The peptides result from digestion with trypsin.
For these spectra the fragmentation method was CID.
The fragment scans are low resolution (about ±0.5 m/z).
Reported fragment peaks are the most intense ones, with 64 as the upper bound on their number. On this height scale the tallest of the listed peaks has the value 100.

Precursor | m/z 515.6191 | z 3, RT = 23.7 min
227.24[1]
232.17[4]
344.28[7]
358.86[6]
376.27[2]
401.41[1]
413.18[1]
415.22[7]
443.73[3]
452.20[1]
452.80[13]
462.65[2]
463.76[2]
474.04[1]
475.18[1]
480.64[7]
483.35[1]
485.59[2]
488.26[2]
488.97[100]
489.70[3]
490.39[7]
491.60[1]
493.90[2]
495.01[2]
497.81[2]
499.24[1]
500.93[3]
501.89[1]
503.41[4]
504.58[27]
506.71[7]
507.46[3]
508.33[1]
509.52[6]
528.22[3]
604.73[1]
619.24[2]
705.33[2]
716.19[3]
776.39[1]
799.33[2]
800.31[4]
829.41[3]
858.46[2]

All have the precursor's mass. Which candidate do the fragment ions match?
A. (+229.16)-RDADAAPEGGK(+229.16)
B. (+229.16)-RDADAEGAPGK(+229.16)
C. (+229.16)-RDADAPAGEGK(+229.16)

Selected: A, (+229.16)-RDADAAPEGGK(+229.16).

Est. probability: 99%
Fragment ions: 344.28 [b4(2+)]; 490.39 [y3]; 358.86 [y5(2+)]; 829.41 [b6]; 528.22 [b8(2+)]; 716.19 [y5]; 463.76 [b7(2+)]